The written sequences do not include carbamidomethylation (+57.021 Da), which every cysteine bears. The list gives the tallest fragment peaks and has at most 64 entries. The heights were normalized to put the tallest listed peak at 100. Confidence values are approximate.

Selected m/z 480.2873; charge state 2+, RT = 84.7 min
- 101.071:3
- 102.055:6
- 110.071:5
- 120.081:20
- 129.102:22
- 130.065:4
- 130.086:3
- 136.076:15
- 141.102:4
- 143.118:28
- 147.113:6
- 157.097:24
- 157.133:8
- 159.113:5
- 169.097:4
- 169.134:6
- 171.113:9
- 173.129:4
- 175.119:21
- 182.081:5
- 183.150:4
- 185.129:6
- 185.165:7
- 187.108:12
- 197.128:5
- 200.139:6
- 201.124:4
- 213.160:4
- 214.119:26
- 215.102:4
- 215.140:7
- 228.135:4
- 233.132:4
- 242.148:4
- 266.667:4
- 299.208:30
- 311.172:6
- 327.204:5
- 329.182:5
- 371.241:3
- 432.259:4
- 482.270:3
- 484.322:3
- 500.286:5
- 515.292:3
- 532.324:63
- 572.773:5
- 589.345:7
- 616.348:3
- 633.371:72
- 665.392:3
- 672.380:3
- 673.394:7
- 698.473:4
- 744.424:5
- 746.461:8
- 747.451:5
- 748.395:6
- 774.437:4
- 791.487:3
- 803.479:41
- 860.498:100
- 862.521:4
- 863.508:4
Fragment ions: 860.498 -> y8, 633.371 -> y5, 532.324 -> y4, 803.479 -> y7, 299.208 -> a4, 143.118 -> internal GI-CO, 214.119 -> b3, 157.097 -> b2, 129.102 -> a2, 175.119 -> y1, 120.081 -> imm F, 171.113 -> internal GI, 746.461 -> y6, 215.140 -> internal IT, 327.204 -> b4, 197.128 -> internal IT-H2O, 329.182 -> internal GGIT, 266.667 -> y4 2+, 228.135 -> internal GGI, 672.380 -> b7, 515.292 -> y4-NH3, 616.348 -> y5-NH3
Sequence: VGGITPFLR (confidence 0.99)
Modified residues: none
Mass error: +0.0 ppm
Explained intensity: 70%
Backbone bonds with an ion: 7 of 8
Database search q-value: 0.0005
Measured neutral mass: 958.560 Da

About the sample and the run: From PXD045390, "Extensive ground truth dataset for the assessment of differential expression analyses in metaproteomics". Enzymatic digestion was performed using trypsin. Instrument: Orbitrap Exploris 480; fragmentation: HCD.